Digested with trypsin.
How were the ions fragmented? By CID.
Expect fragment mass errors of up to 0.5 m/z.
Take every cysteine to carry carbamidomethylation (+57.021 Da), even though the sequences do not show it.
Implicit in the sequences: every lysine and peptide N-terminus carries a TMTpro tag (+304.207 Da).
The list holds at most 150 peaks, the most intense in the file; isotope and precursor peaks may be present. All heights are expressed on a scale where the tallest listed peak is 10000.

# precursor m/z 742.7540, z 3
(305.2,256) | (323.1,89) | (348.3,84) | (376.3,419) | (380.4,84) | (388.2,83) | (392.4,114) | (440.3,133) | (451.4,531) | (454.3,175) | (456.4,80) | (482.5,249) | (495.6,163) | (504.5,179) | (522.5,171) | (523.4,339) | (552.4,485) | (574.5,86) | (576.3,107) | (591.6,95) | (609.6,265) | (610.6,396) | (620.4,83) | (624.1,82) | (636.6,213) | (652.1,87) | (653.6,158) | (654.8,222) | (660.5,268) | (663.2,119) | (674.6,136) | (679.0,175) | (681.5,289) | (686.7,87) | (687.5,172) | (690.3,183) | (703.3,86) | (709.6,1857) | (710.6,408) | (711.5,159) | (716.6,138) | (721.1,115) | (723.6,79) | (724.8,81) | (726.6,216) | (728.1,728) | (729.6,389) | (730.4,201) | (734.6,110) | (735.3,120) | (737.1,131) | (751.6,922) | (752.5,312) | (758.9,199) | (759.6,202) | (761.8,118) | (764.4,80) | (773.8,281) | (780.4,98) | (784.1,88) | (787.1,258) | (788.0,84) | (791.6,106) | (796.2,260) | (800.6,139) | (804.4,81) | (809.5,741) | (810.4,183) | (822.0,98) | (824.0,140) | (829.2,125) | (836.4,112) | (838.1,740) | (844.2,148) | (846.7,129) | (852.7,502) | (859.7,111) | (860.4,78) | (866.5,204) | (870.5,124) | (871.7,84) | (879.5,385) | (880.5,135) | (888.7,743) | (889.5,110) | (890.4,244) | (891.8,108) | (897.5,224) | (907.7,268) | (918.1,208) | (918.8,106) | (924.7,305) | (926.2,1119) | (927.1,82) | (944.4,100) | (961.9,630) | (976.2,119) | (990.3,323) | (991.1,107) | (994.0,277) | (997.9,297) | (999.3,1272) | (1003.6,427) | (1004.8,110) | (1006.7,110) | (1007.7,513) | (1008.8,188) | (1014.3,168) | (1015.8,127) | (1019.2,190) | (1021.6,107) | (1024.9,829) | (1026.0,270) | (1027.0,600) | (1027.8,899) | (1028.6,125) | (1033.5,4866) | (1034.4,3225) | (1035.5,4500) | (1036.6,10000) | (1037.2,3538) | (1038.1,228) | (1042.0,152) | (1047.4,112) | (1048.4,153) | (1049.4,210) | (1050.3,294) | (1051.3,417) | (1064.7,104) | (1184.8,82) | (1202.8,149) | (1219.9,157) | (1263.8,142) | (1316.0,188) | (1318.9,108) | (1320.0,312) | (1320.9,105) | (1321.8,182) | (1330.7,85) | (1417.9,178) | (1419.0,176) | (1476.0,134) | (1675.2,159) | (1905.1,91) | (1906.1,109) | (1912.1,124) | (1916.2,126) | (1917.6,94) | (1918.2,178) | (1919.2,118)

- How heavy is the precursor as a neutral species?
  From (m/z − 1.00728) × 3 we get 2225.240 Da.

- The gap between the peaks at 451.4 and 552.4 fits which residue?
  Taking the difference yields 101.0, in agreement with threonine (T), residue mass 101.0.

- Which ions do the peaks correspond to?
  b10^2+ 709.6
y13^2+ 926.2
b4 751.6
b13^2+ 888.7
y4 809.5
b12^2+ 838.1
y1 451.4
y6 1007.7
y12^2+ 852.7
y2 552.4
b1 376.3
b8^2+ 610.6
y10-H2O^2+ 729.6
b2 523.4
b4 iso1 752.5
y3 681.5
y9^2+ 660.5
b5 907.7
y11^2+ 796.2
y11-H2O^2+ 787.1
b3 636.6
y6 iso1 1008.8
y4 iso1 810.4

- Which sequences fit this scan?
  AFLDRPSQPTQETK [confident, 99%]